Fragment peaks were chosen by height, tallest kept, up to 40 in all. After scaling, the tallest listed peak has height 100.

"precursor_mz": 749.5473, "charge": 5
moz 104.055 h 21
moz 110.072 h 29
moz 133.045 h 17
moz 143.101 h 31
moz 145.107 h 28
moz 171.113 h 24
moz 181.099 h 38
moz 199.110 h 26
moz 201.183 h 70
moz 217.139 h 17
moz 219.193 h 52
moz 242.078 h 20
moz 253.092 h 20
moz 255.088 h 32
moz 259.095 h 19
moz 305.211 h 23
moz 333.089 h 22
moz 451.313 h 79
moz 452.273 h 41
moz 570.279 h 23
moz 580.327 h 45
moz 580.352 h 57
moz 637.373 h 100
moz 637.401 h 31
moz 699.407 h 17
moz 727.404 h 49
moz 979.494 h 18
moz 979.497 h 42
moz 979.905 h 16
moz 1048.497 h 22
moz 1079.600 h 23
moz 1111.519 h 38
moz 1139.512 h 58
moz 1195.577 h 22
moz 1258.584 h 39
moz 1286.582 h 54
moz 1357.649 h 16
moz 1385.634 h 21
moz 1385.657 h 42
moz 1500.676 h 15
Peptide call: [+304.2054]-FQFHDC[+57.0215]FVN[+0.9840]GC[+57.0215]DGSMLLDDTPTMLGEK[+304.2054] (leaning); else [+304.2054]-FQFHDC[+57.0215]FVNGC[+57.0215]DGSMLLDDTPTMLGEK[+304.2054] selected as M+1 (doubtful)
Neutral mass: 3742.700 Da
Fragment ions for the first candidate: 104.055 is imm M | 110.072 is imm H | 253.092 is internal HD | 305.211 is whole tag | 451.313 is y1 | 452.273 is b1 | 580.327 is b2 | 580.352 is y2 | 637.373 is y3 | 699.407 is a3 | 727.404 is b3 | 979.494 is b5 | 979.905 is b14-H2O^2+ | 1079.600 is y7 | 1111.519 is a6 | 1139.512 is b6 | 1258.584 is a7 | 1286.582 is b7 | 1357.649 is a8 | 1385.657 is b8 | 1500.676 is b9

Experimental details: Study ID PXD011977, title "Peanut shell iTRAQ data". The specimen is from Arachis hypogaea. Conditions of this sample: run type: fraction series; material: shell; extract: high-pH reversed-phase peptide fraction; itraq channels: mixed treatment conditions. enzyme=trypsin. Recorded on TripleTOF 5600.